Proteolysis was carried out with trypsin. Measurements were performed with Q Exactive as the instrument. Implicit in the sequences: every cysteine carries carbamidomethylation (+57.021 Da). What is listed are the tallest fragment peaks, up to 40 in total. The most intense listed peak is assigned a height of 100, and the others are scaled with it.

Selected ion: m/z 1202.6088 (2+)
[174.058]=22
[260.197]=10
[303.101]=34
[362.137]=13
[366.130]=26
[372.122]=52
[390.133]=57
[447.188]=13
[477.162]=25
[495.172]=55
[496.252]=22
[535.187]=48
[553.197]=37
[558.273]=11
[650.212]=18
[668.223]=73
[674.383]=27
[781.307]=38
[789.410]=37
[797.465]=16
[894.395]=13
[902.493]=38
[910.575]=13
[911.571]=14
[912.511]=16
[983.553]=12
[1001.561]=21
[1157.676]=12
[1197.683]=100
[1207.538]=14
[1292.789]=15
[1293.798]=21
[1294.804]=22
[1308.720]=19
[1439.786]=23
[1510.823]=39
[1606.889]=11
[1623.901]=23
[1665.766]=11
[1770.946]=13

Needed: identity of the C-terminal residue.
That is lysine (K).

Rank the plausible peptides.
[Acetyl]-MESYDILANQPVVIDNGSGVIK (secure)

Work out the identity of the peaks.
174.06: b1, 260.20: y2, 303.10: b2, 362.14: a3, 366.13: int(SYD), 372.12: b3-H2O, 390.13: b3, 495.17: int(ESYD), 535.19: b4-H2O, 553.20: b4, 650.21: b5-H2O, 668.22: b5, 674.38: y7, 781.31: b6, 789.41: y8, 894.40: b7, 902.49: y9, 983.55: y10-H2O, 1001.56: y10, 1197.68: y12, 1207.54: b10, 1308.72: y13-NH3, 1439.79: y14, 1510.82: y15, 1606.89: y16-NH3, 1623.90: y16

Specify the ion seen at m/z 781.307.
The ion b6 gives the peak at m/z 781.307; it corresponds to the first 6 residues (MESYDI), charge 1+.

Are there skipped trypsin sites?
No missed sites.

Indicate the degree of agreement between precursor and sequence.
By calculation the m/z is 1202.6069, which means an error of +1.6 ppm.

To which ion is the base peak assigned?
That's y12 at m/z 1197.683, in other words the last 12 residues (PVVIDNGSGVIK), charge 1+.